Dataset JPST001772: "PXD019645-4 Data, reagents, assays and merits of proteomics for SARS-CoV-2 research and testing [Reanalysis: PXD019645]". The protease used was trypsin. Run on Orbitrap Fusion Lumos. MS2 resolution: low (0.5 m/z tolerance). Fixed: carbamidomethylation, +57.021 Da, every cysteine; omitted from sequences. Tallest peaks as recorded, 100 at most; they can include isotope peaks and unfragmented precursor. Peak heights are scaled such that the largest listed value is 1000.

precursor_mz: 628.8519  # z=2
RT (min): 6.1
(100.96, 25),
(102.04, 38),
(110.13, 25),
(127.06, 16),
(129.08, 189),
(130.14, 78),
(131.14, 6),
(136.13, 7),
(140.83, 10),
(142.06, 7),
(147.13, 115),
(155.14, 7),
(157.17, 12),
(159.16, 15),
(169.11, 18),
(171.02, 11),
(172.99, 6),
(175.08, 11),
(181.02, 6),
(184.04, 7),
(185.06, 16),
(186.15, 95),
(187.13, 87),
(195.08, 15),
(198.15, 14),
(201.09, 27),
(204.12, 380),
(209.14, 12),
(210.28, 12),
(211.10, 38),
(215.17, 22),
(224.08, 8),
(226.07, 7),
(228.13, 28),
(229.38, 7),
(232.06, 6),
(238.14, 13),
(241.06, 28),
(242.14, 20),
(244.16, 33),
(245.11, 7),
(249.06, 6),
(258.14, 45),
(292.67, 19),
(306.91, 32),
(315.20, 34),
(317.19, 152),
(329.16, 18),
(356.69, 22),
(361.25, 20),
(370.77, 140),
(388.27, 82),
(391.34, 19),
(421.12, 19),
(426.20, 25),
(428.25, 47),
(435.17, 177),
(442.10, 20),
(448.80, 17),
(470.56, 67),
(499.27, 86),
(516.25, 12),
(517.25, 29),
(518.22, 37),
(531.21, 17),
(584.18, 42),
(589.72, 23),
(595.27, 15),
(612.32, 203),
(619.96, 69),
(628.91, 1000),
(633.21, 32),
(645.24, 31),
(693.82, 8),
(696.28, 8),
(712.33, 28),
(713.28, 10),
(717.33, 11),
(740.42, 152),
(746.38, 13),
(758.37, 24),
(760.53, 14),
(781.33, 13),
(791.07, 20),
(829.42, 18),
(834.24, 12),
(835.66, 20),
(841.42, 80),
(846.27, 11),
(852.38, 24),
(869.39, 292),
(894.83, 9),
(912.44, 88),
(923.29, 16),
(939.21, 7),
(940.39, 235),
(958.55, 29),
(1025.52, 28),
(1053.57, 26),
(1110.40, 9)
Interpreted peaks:
- 129.08: y(1)-H2O
- 147.13: y(1)
- 186.15: y(2)-H2O
- 204.12: y(2)
- 211.10: b(2)-NH3
- 228.13: b(2)
- 306.91: b(6)++
- 317.19: y(3)
- 370.77: b(7)++ or y(7)-H2O++
- 388.27: y(4)
- 428.25: b(4)
- 435.17: b(8)++
- 499.27: b(5)
- 517.25: y(5)
- 595.27: b(6)-NH3
- 612.32: b(6)
- 619.96: prec-H2O++
- 645.24: y(6)
- 740.42: b(7)
- 758.37: y(7)
- 829.42: y(8)
- 841.42: a(8)
- 852.38: b(8)-NH3
- 869.39: b(8)
- 940.39: b(9)
- 958.55: y(9)
- 1053.57: b(10)
Call: ARAEALQEALGK, 99%
Theoretical neutral mass: 1255.6884 Da
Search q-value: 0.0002
Residues whose order the peaks leave open: A1-R2